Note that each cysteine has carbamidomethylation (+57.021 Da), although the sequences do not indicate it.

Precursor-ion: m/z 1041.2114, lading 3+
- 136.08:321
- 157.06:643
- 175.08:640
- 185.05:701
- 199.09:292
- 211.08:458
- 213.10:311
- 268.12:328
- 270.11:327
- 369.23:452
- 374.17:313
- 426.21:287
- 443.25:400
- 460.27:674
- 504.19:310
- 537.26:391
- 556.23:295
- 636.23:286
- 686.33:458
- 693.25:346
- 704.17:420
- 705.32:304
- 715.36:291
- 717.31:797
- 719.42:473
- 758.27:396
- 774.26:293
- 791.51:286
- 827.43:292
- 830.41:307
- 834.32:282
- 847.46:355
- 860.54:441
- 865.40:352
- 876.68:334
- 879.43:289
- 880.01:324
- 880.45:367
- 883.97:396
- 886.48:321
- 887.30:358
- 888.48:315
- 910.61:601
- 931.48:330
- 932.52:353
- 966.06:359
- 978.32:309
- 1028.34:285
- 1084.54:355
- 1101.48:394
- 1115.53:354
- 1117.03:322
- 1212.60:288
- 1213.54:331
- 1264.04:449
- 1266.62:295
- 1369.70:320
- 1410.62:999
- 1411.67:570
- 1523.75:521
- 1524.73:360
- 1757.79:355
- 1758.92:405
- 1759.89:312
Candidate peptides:
  AITTPLYYVNDLPHIGSAYTTIAADTLAR (probable, 90%)
Modifications: none
Chemical formula: C142H221N35O44
Calculated mass: 3120.6132 Da
Explained intensity: 35%
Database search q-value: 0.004
Specificity: one end was not made by the enzyme
Peaks accounted for: {"y(14)+": 1410.62, "y(7)+": 717.31, "b(2)+": 185.05, "y(4)+": 460.27, "a(2)+ or y(1)-H2O+": 157.06, "y(1)+": 175.08, "y(14)+ isotope": 1411.67, "y(15)+": 1523.75, "y(17)+ isotope": 1758.92, "y(24)+++": 880.45, "y(15)+ isotope": 1524.73, "y(17)+": 1757.79, "y(9)+": 931.48, "b(3)-H2O+": 268.12, "Imm-Y": 136.08, "y(8)+": 830.41, "y(12)+": 1266.62, "y(17)++": 879.43}

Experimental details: Species: Trichodesmium erythraeum IMS101. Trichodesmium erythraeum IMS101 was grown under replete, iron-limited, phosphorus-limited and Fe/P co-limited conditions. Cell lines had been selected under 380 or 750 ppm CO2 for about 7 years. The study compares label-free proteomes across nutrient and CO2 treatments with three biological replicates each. Protein digestion was performed with trypsin. Instrument: Orbitrap Fusion. Fragment tolerance: 0.5 m/z.